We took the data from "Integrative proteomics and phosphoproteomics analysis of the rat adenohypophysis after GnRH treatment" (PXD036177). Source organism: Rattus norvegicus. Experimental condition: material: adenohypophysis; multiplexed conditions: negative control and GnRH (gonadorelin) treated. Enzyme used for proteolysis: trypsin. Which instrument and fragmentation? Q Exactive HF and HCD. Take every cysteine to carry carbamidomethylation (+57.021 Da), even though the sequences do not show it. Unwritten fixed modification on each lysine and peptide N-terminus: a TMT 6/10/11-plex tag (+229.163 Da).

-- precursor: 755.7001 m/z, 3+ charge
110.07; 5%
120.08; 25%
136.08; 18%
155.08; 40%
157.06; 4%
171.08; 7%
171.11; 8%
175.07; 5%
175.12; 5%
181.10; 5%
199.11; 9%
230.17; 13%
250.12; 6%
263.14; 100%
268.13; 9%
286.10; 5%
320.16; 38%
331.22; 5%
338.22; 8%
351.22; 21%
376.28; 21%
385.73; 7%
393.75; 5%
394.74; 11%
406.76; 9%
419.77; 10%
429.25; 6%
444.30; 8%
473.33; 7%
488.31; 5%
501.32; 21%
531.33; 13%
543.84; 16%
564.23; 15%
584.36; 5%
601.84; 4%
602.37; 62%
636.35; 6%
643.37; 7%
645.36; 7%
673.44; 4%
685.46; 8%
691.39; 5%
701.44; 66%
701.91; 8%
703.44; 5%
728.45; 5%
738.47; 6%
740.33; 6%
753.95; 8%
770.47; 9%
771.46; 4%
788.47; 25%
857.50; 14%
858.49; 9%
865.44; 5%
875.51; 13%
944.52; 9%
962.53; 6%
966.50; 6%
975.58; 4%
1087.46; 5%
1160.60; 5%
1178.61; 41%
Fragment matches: {"120.08": "imm(F)", "136.08": "imm(Y)", "155.08": "GP internal", "157.06": "SS-H2O internal", "171.11": "AV internal", "175.07": "SS internal", "181.10": "PT-H2O internal", "199.11": "PT internal", "230.17": "tag ion", "263.14": "y2", "320.16": "y3", "331.22": "b1", "444.30": "b2", "531.33": "b3", "564.23": "PTSYD internal", "584.36": "b4-H2O", "602.37": "b4", "701.44": "b5", "770.47": "b6-H2O", "788.47": "b6", "857.50": "b7-H2O", "875.51": "b7", "944.52": "b8-H2O", "962.53": "b8", "1160.60": "b10-H2O", "1178.61": "b10"}
Rank 1: TLSAVSSSTDPTSYDGFGPF (prob. 99%)
Modifications: only the fixed ones | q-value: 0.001 | Organism: Rattus norvegicus | Observed mass: 2264.078 Da | Order not fixed by the main ion series: T9-D10, P11-F17, P19-F20